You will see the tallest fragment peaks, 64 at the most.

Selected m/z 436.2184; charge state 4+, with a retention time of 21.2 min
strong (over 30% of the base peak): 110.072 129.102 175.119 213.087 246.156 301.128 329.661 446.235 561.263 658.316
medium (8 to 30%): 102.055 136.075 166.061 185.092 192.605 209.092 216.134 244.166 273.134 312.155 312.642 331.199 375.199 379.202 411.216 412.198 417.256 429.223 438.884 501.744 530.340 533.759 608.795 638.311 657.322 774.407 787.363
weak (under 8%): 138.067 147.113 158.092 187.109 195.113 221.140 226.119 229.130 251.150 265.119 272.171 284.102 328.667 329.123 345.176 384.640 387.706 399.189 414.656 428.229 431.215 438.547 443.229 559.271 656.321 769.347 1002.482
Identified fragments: y1 +R at 175.119, y2 +A at 246.156, y3 +E at 375.199, y4 +A at 446.235, y5 +D at 561.263, y6 +P at 658.316, y6²⁺ at 329.661, y7 +E at 787.363, y9 +SK at 1002.482, y9²⁺ at 501.744, y11²⁺ +DV at 608.795, y12²⁺ +P at 657.322, y12³⁺ at 438.547, b3 +KYH at 429.223, y1-NH3 at 158.092, y2-NH3 at 229.130, y4-H2O at 428.229, y7-H2O at 769.347, b3-H2O at 411.216, b3-NH3 at 412.198, b5-H2O²⁺ at 312.155, b5-NH3²⁺ at 312.642, internal-PD-CO at 185.092, internal-VS at 187.109, internal-PD at 213.087, internal-SK at 216.134, internal-YH-CO at 273.134, internal-YH at 301.128, internal-SKE at 345.176, internal-PDVS at 399.189, internal-PDVSKE at 656.321, imm(E) at 102.055, imm(H) at 110.072, imm(Y) at 136.075, y12³⁺ isotope at 438.884
Peptide call: KYHPDVSKEPDAEAR (99%)
Theoretical neutral mass: 1740.8431 Da | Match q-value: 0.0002 | Neutral mass: 1740.844 Da

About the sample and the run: The proteins were cleaved with trypsin. Fragment spectra were generated by HCD and measured on Q Exactive HF.